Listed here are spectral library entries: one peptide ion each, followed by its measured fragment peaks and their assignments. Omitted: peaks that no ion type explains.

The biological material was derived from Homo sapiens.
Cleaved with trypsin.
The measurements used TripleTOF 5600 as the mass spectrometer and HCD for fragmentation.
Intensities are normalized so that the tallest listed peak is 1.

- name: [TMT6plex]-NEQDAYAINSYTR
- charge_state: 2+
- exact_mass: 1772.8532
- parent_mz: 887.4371
136.076 0.69 "immonium Y"
158.092 0.20 "y(1)-NH3"
175.119 0.48 "y(1)"
202.082 0.14 "int(NS)"
207.113 0.11 "int(AY-CO)"
223.108 0.09 "int(SY-CO)"
228.134 0.07 "int(IN)"
230.170 1.00 "tag ion"
235.109 0.18 "int(AY)"
244.093 0.08 "int(QD)"
251.101 0.06 "int(SY)"
259.140 0.16 "y(2)-NH3"
276.168 0.09 "y(2)"
306.146 0.13 "int(AYA)"
315.130 0.08 "int(QDA)"
316.219 0.15 "a(1)"
344.214 0.32 "b(1)"
355.125 0.11 "int(EQD-H2O)"
373.135 0.06 "int(EQD)"
421.175 0.09 "int(DAYA)"
422.205 0.06 "y(3)-NH3"
439.230 0.08 "y(3)"
445.262 0.26 "a(2)"
473.257 0.33 "b(2)"
526.266 0.09 "y(4)"
573.325 0.05 "a(3)"
601.321 0.09 "b(3)"
699.320 0.09 "b(4)-NH3"
716.344 0.90 "b(4)"
770.352 0.08 "b(5)-NH3"
787.380 0.61 "b(5)"
824.434 0.09 "y(7)"
922.448 0.17 "a(6)"
950.446 0.34 "b(6)"
1021.484 0.27 "b(7)"
1058.529 0.35 "y(9)"
$$$$
Conf.: confident, 99%

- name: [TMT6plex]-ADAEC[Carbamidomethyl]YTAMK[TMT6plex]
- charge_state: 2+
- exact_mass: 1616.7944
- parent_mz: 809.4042
136.075 0.03 "immonium Y"
230.170 1.00 "tag ion"
273.212 0.06 "a(1)"
301.207 0.07 "b(1)"
376.277 0.17 "y(1)"
416.236 0.22 "b(2)"
487.274 0.05 "b(3)"
507.317 0.06 "y(2)"
616.317 0.07 "b(4)"
748.356 0.05 "a(5)"
776.347 0.08 "b(5)"
1040.459 0.05 "b(7)"
$$$$
Conf.: confident, 99%

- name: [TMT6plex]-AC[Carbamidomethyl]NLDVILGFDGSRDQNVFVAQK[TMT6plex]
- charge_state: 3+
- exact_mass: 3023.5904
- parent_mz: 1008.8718
120.081 0.13 "immonium F"
133.043 0.04 "immonium C(cam)"
228.134 0.04 "int(NL)"
230.170 1.00 "tag ion"
273.213 0.15 "a(1)"
275.081 0.05 "int(C[Carbamidomethyl]N)"
301.208 0.18 "b(1)"
376.277 0.26 "y(1)"
416.188 0.05 "int(DGSR)"
433.242 0.07 "a(2)"
461.239 0.12 "b(2)"
487.308 0.05 "y(2)-NH3"
503.193 0.05 "int(C[Carbamidomethyl]NLD)"
504.335 0.12 "y(2)"
547.287 0.09 "a(3)"
575.280 0.22 "b(3)"
575.374 0.22 "y(3)"
660.370 0.07 "a(4)"
674.442 0.09 "y(4)"
688.364 0.08 "b(4)"
786.361 0.03 "b(5)-NH3"
789.433 0.12 "y(12)(2+)"
803.392 0.80 "b(5)"
821.508 0.11 "y(5)"
874.460 0.06 "b(14)(2+)"
902.460 0.31 "b(6)"
920.577 0.03 "y(6)"
931.962 0.03 "b(15)(2+)"
1015.542 0.15 "b(7)"
1128.625 0.06 "b(8)"
1185.636 0.05 "b(9)"
1577.850 0.03 "y(12)"
$$$$
Conf.: confident, 99%

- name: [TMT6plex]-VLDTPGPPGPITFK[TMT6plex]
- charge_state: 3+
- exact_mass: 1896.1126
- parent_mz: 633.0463
120.081 0.20 "immonium F"
155.081 0.18 "int(PG)"
183.149 0.22 "int(PI-CO)"
211.144 0.04 "int(PI)"
230.170 1.00 "tag ion"
252.135 0.15 "int(PGP)"
301.244 0.13 "a(1)"
329.239 0.25 "b(1)"
376.277 0.61 "y(1)"
442.324 0.15 "b(2)"
494.806 0.04 "y(7)(2+)"
523.345 0.27 "y(2)"
543.334 0.09 "y(8)(2+)"
557.351 0.67 "b(3)"
624.393 0.46 "y(3)"
630.404 0.07 "a(4)"
640.388 0.14 "b(4)-H2O"
658.399 0.41 "b(4)"
755.448 0.05 "b(5)"
784.477 0.08 "a(6)"
794.464 0.04 "b(6)-H2O"
812.472 0.53 "b(6)"
834.529 0.18 "y(5)"
891.550 0.14 "y(6)"
988.600 0.21 "y(7)"
$$$$
Conf.: confident, 99%

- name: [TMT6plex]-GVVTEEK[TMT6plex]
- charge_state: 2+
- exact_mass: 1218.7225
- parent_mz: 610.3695
230.170 1.00 "tag ion"
259.196 0.04 "a(1)"
287.191 0.24 "b(1)"
358.266 0.25 "a(2)"
376.276 0.21 "y(1)"
386.261 0.34 "b(2)"
457.337 0.05 "a(3)"
485.329 0.17 "b(3)"
505.320 0.12 "y(2)"
586.376 0.10 "b(4)"
634.357 0.07 "y(3)"
687.420 0.05 "a(5)"
715.422 0.11 "b(5)"
735.410 0.17 "y(4)"
816.464 0.04 "y(5)-H2O"
834.477 0.11 "y(5)"
844.468 0.08 "b(6)"
$$$$
Conf.: confident, 99%

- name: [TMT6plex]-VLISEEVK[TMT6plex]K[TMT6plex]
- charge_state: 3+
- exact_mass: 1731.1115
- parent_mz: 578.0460
230.171 1.00 "tag ion"
301.245 0.18 "a(1)"
329.239 0.23 "b(1)"
376.277 0.36 "y(1)"
442.324 0.17 "b(2)"
555.408 0.12 "b(3)"
589.364 0.09 "y(6)(2+)"
645.904 0.08 "y(7)(2+)"
702.449 0.11 "y(8)(2+)"
771.484 0.06 "b(5)"
900.522 0.08 "b(6)"
999.589 0.08 "b(7)"
1177.711 0.09 "y(6)"
$$$$
Conf.: confident, 99%